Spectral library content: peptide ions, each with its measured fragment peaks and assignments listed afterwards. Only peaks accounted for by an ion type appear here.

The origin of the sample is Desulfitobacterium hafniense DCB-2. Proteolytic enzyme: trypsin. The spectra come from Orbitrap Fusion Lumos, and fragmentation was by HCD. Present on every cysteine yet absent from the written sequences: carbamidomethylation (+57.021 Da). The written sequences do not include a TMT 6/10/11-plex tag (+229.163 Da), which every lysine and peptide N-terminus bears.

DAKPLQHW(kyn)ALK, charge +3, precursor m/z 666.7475
110.072:31.6 immonium H
230.172:100.0 whole tag
328.143:14.4 HW(kyn) internal
345.200:33.2 b1
376.279:47.4 y1
387.253:16.8 b3²⁺
388.243:13.6 a2
416.238:18.6 b2
429.306:11.9 AK internal
489.364:36.7 y2
492.323:18.6 b5²⁺
556.353:26.4 b6²⁺
560.402:53.4 y3
624.883:8.8 b7²⁺
719.921:15.5 b8²⁺
733.451:21.5 y4-NH3
745.503:12.4 a3
750.478:36.7 y4
773.499:27.4 b3
887.538:19.1 y5
955.642:8.8 a5
983.638:8.9 b5
1111.694:12.4 b6
1225.734:15.9 y8
Probability: 0.90

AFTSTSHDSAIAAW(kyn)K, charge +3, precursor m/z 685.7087
110.072:100.0 immonium H
197.105:8.8 SH-CO internal
225.100:10.9 SH internal
230.172:62.8 whole tag
253.095:21.6 HD internal
273.215:7.0 a1
301.210:16.4 b1
322.117:9.2 SHD-H2O internal
340.128:13.7 SHD internal
376.279:47.3 y1
448.280:16.0 b2
472.250:10.8 b7-H2O²⁺
481.255:8.6 b7²⁺
538.769:86.3 b8²⁺
549.328:32.3 b3
566.355:32.8 y2
573.280:40.5 b9-H2O²⁺
582.285:41.7 b9²⁺
608.799:15.6 b10-H2O²⁺
617.804:9.1 b10²⁺
618.350:10.9 b4-H2O
636.361:26.5 b4
637.393:36.4 y3
708.430:58.7 y4
719.399:16.3 b5-H2O
737.409:36.5 b5
796.446:18.4 a6
806.431:39.8 b6-H2O
821.514:19.3 y5
824.441:73.1 b6
892.552:5.3 y6
979.584:13.1 y7
1094.613:8.1 y8
Probability: 0.90